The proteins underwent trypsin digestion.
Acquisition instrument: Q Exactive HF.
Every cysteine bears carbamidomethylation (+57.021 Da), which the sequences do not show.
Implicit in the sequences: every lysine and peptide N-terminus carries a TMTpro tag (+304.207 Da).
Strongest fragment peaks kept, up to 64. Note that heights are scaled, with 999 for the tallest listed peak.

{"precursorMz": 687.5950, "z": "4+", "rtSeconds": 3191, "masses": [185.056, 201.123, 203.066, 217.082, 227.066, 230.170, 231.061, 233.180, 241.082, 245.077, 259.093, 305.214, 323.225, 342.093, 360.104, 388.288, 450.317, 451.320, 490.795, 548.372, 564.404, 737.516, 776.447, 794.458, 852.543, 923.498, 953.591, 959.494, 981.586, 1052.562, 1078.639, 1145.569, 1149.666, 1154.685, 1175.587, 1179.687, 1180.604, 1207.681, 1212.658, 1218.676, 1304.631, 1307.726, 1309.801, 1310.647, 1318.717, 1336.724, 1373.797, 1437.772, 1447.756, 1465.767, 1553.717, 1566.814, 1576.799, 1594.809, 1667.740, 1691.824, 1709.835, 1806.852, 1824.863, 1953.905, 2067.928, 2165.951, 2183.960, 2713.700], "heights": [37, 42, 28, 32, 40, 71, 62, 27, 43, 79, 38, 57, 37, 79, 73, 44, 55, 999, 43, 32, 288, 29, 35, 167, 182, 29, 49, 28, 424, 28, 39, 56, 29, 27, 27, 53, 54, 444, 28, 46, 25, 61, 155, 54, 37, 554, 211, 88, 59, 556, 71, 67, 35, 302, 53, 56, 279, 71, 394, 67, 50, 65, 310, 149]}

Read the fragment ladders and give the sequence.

In neutral form, the 4+ precursor at m/z 687.5950 has a mass of 2746.351 Da.

y ions in order from the C-terminus, measured from water plus a proton (19.018):
y1 451.320: +432.302 = K(+304.21)
y2 564.404: +113.084 = L/I
y4 794.458: +230.054 = perhaps D + D
y5 923.498: +129.040 = E
Step from the last y ion to MH+: 1823.86 = an open gap

b fragments, read from the N-terminus, starting with one proton (1.007):
b1 737.516: +736.509 = K(+304.21) with the terminal +304.21
b2 852.543: +115.027 = D
b3 981.586: +129.043 = E
b4 1078.639: +97.053 = P
b5 1207.681: +129.042 = E
b6 1336.724: +129.043 = E
b7 1465.767: +129.043 = E
b8 1594.809: +129.042 = E
b9 1709.835: +115.026 = D
b10 1824.863: +115.028 = D
b11 1953.905: +129.042 = E
b13 2183.960: +230.055 = perhaps D + D
End of the b ladder to MH+ - H2O: 545.39 = a gap that fits K(+304.21) + L/I (order open)

That gives KDEPEEEEDDE[230.055 Da]LK; these steps do not settle the rest. L is written for L/I.

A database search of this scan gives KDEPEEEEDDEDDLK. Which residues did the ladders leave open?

DD weighs 230.054, for the gap of 230.055.
The peptide's calculated mass is 2746.349 Da.

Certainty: high
Marked peaks:
internal-DD-CO 203.066
internal-DE-CO 217.082
internal-DE-H2O 227.066
internal-DD 231.061
internal-EE-H2O 241.082
internal-DE 245.077
internal-EE 259.093
intact tag 305.214
internal-EDD-H2O 342.093
internal-EDD 360.104
y1+ 451.320
y2+ 564.404
b1+ 737.516
y4-H2O+ 776.447
y4+ 794.458
b2+ 852.543
y5+ 923.498
a3+ 953.591
b3+ 981.586
b4+ 1078.639
a5+ 1179.687
b5+ 1207.681
b6-H2O+ 1318.717
b6+ 1336.724
a7+ 1437.772
b7-H2O+ 1447.756
b7+ 1465.767
a8+ 1566.814
b8-H2O+ 1576.799
b8+ 1594.809
b9-H2O+ 1691.824
b9+ 1709.835
b10-H2O+ 1806.852
b10+ 1824.863
b11+ 1953.905
b13-H2O+ 2165.951
b13+ 2183.960